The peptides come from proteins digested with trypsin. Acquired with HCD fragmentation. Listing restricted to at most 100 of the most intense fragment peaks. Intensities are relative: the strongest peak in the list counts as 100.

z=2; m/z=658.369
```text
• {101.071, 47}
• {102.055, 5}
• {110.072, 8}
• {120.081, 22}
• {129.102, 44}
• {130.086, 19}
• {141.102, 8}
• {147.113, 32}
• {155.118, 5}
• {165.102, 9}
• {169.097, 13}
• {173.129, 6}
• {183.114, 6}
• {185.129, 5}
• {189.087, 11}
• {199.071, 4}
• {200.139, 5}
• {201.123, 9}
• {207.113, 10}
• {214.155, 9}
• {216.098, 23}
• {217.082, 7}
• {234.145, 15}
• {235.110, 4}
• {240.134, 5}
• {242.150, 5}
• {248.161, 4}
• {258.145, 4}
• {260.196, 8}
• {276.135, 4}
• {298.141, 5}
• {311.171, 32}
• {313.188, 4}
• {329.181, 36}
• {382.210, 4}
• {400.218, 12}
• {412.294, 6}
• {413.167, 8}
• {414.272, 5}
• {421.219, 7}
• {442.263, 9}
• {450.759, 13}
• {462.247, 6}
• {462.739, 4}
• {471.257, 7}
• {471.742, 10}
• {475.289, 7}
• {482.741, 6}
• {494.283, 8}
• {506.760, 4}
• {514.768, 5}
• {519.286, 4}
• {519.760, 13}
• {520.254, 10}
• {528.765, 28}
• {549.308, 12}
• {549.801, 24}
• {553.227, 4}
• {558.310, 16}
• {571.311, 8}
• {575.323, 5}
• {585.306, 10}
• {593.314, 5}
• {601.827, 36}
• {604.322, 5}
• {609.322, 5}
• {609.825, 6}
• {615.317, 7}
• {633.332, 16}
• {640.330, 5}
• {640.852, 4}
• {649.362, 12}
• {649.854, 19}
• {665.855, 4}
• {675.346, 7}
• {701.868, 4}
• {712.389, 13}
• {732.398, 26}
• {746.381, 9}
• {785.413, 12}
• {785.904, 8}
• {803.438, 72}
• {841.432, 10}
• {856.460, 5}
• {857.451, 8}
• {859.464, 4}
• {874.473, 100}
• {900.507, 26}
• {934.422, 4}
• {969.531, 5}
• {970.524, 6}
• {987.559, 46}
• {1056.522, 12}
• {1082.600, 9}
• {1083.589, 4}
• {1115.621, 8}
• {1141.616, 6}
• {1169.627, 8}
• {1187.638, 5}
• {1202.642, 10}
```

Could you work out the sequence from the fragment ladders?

Precursor m/z 658.369 at 2+ works out to 1314.723 Da neutral mass.

y ladder from the C-terminus, baseline water + proton = 19.018:
y1 147.113: +128.095 = K
y2 234.145: +87.032 = S
y4 519.286: +285.141 = a gap that could be E + R, or V + W
y5 633.332: +114.046 = N
y6 732.398: +99.066 = V
y7 803.438: +71.040 = A
y8 874.473: +71.035 = A
y9 987.559: +113.086 = L/I
y10 1115.621: +128.062 = Q
y11 1202.642: +87.021 = S
Interval from the last y ion to the full peptide (MH+): 113.09 = L/I

Starting from a proton (1.007), the b series reads from the N-terminus:
b2 201.123: +200.116 = a gap that could be L/I + S, or T + V
b3 329.181: +128.058 = Q
b4 442.263: +113.082 = L/I
b ion 1082.600: +640.337 = residues not identified by this step
b ion 1169.627: +87.027 = S
Delta (MH+ - H2O - last b): 128.09 = K

From these steps alone: LSQLAAVN[285.141]SK. Leu and Ile weigh the same, so both are written L.

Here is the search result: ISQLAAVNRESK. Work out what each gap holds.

285.141: RE, 285.144 by calculation
The peptide's calculated mass is 1314.726 Da.

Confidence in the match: 99%
Fragment ions:
- 101.071: immonium Q
- 102.055: immonium E
- 129.102: y(1)-H2O
- 130.086: y(1)-NH3
- 147.113: y(1)
- 173.129: a(2)
- 183.114: b(2)-H2O
- 185.129: internal LA
- 189.087: internal ES-CO
- 199.071: internal ES-H2O
- 201.123: b(2)
- 214.155: internal QL-CO
- 216.098: internal SQ
- 217.082: internal ES
- 234.145: y(2)
- 242.150: internal QL
- 311.171: b(3)-H2O
- 313.188: internal QLA
- 329.181: b(3)
- 400.218: internal SQLA
- 414.272: a(4)
- 442.263: b(4)
- 494.283: y(9)++
- 519.286: y(4)
- 549.308: y(10)-H2O++
- 549.801: y(10)-NH3++
- 558.310: y(10)++
- 593.314: y(11)-NH3++
- 601.827: y(11)++
- 615.317: y(5)-H2O
- 633.332: y(5)
- 649.362: precursor-H2O++
- 649.854: precursor-NH3++
- 732.398: y(6)
- 803.438: y(7)
- 856.460: y(8)-H2O
- 857.451: y(8)-NH3
- 874.473: y(8)
- 970.524: y(9)-NH3
- 987.559: y(9)
- 1082.600: b(10)
- 1115.621: y(10)
- 1169.627: b(11)
- 1202.642: y(11)